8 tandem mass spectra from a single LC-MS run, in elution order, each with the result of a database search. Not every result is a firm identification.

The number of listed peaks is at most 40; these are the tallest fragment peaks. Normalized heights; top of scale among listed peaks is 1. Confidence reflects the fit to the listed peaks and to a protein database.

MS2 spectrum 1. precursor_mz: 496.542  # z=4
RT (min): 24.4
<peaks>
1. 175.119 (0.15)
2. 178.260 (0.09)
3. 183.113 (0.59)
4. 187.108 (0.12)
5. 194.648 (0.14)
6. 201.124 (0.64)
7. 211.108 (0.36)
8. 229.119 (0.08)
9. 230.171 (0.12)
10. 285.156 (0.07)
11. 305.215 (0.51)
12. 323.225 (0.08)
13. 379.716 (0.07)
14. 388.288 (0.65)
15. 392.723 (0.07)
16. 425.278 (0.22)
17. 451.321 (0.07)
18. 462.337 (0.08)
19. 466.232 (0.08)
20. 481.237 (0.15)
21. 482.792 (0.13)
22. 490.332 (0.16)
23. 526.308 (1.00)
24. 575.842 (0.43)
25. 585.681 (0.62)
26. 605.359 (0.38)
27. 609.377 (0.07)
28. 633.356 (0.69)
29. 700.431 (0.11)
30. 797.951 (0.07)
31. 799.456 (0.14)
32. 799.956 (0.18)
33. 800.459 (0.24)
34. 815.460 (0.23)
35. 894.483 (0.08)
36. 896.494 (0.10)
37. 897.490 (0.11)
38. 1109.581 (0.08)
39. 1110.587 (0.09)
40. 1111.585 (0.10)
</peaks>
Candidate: EVGK[TMTpro]DVSDEK[TMTpro]LR (99%)
Chemical formula: C73[13C]14H149N19[15N]4O28; Intensity explained: 63%; From protein: Citrate synthase, mitochondrial (Cs, Q9CZU6); Observed mass: 1982.139 Da
Explained peaks:
  526.31 y6^2
  633.36 y8^2
  201.12 a2
  585.68 y10^3
  305.22 cleaved tag
  575.84 y7^2
  605.36 internal GK[TMTpro]D
  211.11 b2-H2O
  815.46 b5-H2O
  425.28 y4^2
  490.33 internal GK[TMTpro]
  175.12 y1
  482.79 y5^2
  187.11 internal VS
  700.43 b4-H2O
  462.34 internal GK[TMTpro]-CO
  229.12 b2

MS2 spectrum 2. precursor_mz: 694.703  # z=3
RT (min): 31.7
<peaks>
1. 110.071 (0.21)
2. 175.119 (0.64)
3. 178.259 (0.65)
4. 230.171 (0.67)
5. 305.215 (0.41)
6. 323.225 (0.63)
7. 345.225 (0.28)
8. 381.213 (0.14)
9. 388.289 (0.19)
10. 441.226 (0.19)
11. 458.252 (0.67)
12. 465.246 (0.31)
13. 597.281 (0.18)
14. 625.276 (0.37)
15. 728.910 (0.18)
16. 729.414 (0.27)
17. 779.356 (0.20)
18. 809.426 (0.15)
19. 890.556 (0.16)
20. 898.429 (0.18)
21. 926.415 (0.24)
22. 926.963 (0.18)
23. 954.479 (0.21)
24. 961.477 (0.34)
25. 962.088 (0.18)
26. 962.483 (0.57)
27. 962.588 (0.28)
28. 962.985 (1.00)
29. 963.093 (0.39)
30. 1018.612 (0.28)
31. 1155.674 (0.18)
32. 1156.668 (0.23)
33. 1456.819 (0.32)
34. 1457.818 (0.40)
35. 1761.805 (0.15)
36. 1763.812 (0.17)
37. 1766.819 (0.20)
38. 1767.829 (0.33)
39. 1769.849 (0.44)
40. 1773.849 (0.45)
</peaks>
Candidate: [TMTpro]-C[Carbamidomethyl]C[Carbamidomethyl]PGFHQK[TMTpro]PWR picked at isotope +1 (99%)
Chemical formula: C81[13C]14H143N23[15N]4O21S2; Intensity explained: 43%; From protein: Laminin subunit alpha-2 (Lama2, Q60675); Observed mass: 2081.087 Da (M+1 peak)
Explained peaks:
  458.25 y3
  175.12 y1
  305.22 cleaved tag
  1457.82 y9 13C
  625.28 b2
  1456.82 y9
  465.25 b1
  1018.61 y5
  729.41 y9^2 13C
  926.42 b5
  1156.67 y6 13C
  110.07 immonium H
  779.36 b4
  441.23 y3-NH3
  898.43 a5
  728.91 y9^2
  597.28 a2
  1155.67 y6
  890.56 y4

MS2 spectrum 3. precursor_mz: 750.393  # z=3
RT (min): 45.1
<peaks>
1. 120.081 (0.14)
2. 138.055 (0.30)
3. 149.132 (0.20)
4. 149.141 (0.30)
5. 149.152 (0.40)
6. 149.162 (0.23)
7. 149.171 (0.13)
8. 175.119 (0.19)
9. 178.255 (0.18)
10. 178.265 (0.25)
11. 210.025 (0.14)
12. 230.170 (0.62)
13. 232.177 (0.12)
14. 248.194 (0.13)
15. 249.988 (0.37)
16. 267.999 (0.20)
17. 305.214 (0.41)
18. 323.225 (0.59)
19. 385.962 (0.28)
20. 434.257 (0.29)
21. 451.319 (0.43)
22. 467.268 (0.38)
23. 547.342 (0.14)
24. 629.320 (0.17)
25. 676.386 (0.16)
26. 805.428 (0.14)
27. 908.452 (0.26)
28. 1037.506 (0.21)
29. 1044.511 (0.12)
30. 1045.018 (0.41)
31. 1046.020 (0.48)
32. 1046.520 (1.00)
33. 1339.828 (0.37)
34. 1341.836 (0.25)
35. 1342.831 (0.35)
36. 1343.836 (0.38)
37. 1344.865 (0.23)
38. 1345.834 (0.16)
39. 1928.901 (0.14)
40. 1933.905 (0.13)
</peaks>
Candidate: [TMTpro]-ELEEETNAFNC[Carbamidomethyl]RK[TMTpro] picked at isotope +1 (75%)
Observed mass: 2248.157 Da (M+1 peak)
Explained peaks:
  451.32 y1
  305.21 cleaved tag
  434.26 b1
  676.39 b3
  805.43 b4
  547.34 b2
  120.08 immonium F

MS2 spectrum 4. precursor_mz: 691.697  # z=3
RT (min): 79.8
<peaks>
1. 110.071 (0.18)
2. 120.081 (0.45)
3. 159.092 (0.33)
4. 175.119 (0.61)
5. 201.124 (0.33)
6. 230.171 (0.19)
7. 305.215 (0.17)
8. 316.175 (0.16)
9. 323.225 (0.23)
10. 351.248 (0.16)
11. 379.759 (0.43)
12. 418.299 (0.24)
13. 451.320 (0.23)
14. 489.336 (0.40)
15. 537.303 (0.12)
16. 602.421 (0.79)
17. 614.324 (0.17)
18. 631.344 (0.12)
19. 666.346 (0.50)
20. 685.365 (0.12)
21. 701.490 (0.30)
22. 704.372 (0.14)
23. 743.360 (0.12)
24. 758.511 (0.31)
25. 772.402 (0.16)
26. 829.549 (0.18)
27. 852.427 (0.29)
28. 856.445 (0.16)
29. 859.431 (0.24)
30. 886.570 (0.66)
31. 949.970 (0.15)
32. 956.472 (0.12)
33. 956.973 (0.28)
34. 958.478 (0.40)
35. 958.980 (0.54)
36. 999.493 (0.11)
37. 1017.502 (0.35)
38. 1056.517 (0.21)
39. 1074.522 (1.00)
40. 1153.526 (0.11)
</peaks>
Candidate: [TMTpro]-TMEWFTVLEHYRR picked at isotope +1 (99%)
Chemical formula: C89[13C]7H143N23[15N]2O24S; Intensity explained: 29%; From protein: Myosin-binding protein C, cardiac-type (Mybpc3, O70468); Observed mass: 2072.069 Da (M+1 peak)
Explained peaks:
  175.12 y1
  666.35 b3
  120.08 immonium F
  159.09 immonium W
  852.43 b4
  110.07 immonium H
  305.22 cleaved tag
  856.45 y6-NH3
  316.18 y4^2
  631.34 y4
  537.30 b2
  685.37 precursor-H2O^3
  743.36 y5-NH3
  999.49 b5

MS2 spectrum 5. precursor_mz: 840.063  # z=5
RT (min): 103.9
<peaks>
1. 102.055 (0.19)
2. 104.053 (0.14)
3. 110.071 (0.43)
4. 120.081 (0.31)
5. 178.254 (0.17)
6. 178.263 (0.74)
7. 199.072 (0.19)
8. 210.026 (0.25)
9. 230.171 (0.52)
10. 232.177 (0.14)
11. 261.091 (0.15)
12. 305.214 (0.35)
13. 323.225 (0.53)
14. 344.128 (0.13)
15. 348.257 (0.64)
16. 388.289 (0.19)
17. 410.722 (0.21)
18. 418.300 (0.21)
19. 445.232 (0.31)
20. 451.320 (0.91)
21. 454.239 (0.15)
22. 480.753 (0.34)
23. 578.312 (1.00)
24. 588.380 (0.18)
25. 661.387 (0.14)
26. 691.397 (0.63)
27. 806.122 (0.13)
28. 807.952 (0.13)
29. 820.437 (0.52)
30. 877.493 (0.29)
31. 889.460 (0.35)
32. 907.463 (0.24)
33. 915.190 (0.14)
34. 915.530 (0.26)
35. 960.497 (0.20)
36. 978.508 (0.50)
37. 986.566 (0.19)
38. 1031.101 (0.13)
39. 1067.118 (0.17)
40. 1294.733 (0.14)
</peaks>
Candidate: [TMTpro]-GSELESAMETLINVFHAHSGK[TMTpro]EGDK[TMTpro]YK[TMTpro] picked at isotope +2 (85%)
Chemical formula: C161[13C]28H301N39[15N]8O56S; Intensity explained: 49%; From protein: Protein S100 (S100a1, Q91V77); Observed mass: 4195.279 Da (M+2 peak)
Explained peaks:
  578.31 b3
  451.32 y1
  691.40 b4
  820.44 b5
  978.51 b7
  110.07 immonium H
  305.21 cleaved tag
  889.46 b6-H2O
  120.08 immonium F
  907.46 b6
  960.50 b7-H2O
  102.06 immonium E
  261.09 internal ME
  104.05 immonium M
  806.12 y13^3
  1031.10 y10^2

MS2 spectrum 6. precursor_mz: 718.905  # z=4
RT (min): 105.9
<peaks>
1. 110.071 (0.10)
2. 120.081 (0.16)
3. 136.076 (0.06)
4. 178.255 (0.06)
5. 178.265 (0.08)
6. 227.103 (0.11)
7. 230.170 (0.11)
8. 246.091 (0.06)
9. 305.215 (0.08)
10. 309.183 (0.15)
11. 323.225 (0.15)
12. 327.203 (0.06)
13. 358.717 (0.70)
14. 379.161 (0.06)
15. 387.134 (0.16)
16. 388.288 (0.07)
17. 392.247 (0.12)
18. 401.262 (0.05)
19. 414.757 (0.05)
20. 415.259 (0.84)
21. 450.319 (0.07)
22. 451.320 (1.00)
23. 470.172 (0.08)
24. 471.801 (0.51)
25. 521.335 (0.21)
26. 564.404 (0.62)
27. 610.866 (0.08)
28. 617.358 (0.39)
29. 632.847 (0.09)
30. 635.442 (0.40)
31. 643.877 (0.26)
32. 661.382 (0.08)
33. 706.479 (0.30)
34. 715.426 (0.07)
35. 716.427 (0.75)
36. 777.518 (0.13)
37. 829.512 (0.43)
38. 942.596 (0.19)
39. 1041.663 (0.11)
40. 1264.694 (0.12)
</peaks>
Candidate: [TMTpro]-SPQVILVNM[Oxidation]ASFPEC[Carbamidomethyl]TAAAIK[TMTpro] picked at isotope +1 (80%)
Observed mass: 2871.591 Da (M+1 peak)
Explained peaks:
  451.32 y1
  716.43 b4
  564.40 y2
  829.51 b5
  635.44 y3
  617.36 b3
  706.48 y4
  942.60 b6
  120.08 immonium F
  387.13 internal PEC[Carbamidomethyl]
  777.52 y5
  1264.69 y9
  392.25 b1
  227.10 internal PE
  1041.66 b7
  632.85 y9^2
  305.22 cleaved tag
  327.20 internal LVN

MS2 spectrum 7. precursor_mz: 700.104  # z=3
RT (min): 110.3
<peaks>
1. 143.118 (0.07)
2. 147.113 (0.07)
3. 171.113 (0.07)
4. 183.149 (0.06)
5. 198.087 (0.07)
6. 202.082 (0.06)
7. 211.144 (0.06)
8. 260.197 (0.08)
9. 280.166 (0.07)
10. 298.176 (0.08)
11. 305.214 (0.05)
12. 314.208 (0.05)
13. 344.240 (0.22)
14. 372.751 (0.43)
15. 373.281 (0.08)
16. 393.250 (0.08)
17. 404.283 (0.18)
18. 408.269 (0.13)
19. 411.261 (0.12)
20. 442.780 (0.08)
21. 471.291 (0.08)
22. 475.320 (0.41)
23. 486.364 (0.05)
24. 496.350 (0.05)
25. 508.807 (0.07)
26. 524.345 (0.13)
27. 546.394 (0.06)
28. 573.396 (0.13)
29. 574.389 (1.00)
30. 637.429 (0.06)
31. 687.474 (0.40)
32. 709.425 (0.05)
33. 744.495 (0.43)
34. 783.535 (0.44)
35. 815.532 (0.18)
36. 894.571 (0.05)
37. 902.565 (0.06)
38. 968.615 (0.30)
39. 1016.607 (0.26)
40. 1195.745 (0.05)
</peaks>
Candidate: [TMTpro]-LGVSIQNLVK[TMTpro]VYR picked at isotope +1 (40%); else [TMTpro]-LGVISQNLVK[TMTpro]VYR picked at isotope +1 (10%)
The order of two neighbouring residues is in doubt.
Observed mass: 2097.290 Da (M+1 peak)
Explained peaks for the leading candidate:
  574.39 b3
  475.32 b2
  968.62 y5
  1016.61 b7
  546.39 a3
  902.57 b6
  305.21 cleaved tag
  1195.75 y7

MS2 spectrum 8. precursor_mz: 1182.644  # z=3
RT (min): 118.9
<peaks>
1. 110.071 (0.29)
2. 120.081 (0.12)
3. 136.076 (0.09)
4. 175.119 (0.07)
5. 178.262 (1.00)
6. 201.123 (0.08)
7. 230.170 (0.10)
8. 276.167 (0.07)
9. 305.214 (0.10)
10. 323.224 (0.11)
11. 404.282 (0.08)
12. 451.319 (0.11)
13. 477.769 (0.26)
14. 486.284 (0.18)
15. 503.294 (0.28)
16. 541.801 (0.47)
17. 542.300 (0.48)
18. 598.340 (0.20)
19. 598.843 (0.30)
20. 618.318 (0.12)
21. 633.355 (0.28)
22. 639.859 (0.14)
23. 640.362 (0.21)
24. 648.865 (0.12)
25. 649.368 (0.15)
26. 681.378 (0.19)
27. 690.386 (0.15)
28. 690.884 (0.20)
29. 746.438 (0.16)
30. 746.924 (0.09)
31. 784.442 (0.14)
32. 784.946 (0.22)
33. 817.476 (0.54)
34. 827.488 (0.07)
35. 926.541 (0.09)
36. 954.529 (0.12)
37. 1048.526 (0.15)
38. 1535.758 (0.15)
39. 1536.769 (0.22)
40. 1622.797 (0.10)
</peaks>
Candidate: [TMTpro]-VNDLAHQLTTLGIQLSPYNLSTLEDLNTR picked at isotope +2 (98%)
Chemical formula: C149[13C]7H256N40[15N]2O51; Intensity explained: 77%; From protein: Dystrophin (Dmd, P11531); Observed mass: 3544.910 Da (M+2 peak)
Explained peaks:
  817.48 b5
  542.30 b7^2 13C
  541.80 b7^2
  598.84 b8^2 13C
  110.07 immonium H
  633.36 b3
  503.29 y4
  477.77 b6^2
  784.95 b12^2 13C
  1536.77 y13 13C
  640.36 b9-H2O^2 13C
  598.34 b8^2
  690.88 b10-NH3^2
  746.44 b4
  690.39 b10-H2O^2
  649.37 b9^2 13C
  1048.53 y9
  1535.76 y13
  639.86 b9-H2O^2
  784.44 b12^2
  954.53 b6
  618.32 y5
  648.87 b9^2
  1622.80 y14
  305.21 cleaved tag
  136.08 immonium Y
  926.54 a6
  746.92 b11-H2O^2
  201.12 internal LS
  404.28 b1
  276.17 y2
  175.12 y1

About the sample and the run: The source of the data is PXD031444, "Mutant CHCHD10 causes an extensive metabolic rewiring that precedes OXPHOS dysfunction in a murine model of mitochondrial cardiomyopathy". The sample was taken from Mus musculus. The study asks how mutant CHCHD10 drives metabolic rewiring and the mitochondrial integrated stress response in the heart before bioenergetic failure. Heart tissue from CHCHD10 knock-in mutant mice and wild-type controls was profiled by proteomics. Cleaved with trypsin. Instrument: Orbitrap Fusion Lumos; fragmentation: HCD.